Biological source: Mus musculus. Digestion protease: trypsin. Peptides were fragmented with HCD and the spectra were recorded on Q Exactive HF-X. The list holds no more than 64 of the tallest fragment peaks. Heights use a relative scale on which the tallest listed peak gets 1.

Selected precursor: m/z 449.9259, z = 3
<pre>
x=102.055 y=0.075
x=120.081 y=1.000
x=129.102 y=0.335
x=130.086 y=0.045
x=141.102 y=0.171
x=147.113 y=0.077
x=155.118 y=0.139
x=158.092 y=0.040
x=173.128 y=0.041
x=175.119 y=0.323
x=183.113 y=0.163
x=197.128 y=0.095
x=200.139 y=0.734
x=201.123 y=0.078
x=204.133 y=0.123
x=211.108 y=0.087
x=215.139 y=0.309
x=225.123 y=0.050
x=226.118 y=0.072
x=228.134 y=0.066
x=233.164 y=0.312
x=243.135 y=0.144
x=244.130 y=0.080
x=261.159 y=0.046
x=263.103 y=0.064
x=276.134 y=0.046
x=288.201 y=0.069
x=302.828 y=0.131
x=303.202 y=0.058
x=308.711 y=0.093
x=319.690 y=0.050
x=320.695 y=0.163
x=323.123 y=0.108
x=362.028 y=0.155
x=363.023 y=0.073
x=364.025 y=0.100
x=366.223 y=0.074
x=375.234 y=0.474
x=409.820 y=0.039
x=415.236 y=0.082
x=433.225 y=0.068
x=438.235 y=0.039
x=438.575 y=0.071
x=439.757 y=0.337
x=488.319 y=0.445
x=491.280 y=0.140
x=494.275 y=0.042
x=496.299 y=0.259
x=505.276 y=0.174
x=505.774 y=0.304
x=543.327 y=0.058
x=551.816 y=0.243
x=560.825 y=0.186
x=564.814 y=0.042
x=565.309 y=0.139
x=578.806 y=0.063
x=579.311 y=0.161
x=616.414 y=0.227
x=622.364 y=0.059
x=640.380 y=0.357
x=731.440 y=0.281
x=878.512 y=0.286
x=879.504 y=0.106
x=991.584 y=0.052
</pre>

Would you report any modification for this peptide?
Nope.

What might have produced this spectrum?
NIELFDKLSLR
Probability correct: 99%
Also possible: none in contention

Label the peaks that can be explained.
175.119 (y1) | 288.201 (y2) | 375.234 (y3) | 488.319 (y4) | 616.414 (y5) | 308.711 (y5^2+) | 731.440 (y6) | 366.223 (y6^2+) | 878.512 (y7) | 439.757 (y7^2+) | 991.584 (y8) | 496.299 (y8^2+) | 560.825 (y9^2+) | 228.134 (b2) | 158.092 (y1-NH3) | 551.816 (y9-H2O^2+) | 211.108 (b2-NH3) | 200.139 (a2) | 173.128 (int LS-CO) | 183.113 (int LS-H2O) | 201.123 (int LS) | 215.139 (int IE-CO) | 225.123 (int IE-H2O) | 233.164 (int LF-CO) | 243.135 (int IE) | 244.130 (int DK) | 261.159 (int LF) | 263.103 (int FD) | 102.055 (E immonium) | 120.081 (F immonium)

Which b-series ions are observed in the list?
b2.

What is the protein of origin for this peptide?
BTB/POZ domain-containing adapter for CUL3-mediated RhoA degradation protein 2 (Tnfaip1, O70479), residues 182 to 192; the same sequence is also encoded elsewhere (other genes: 1).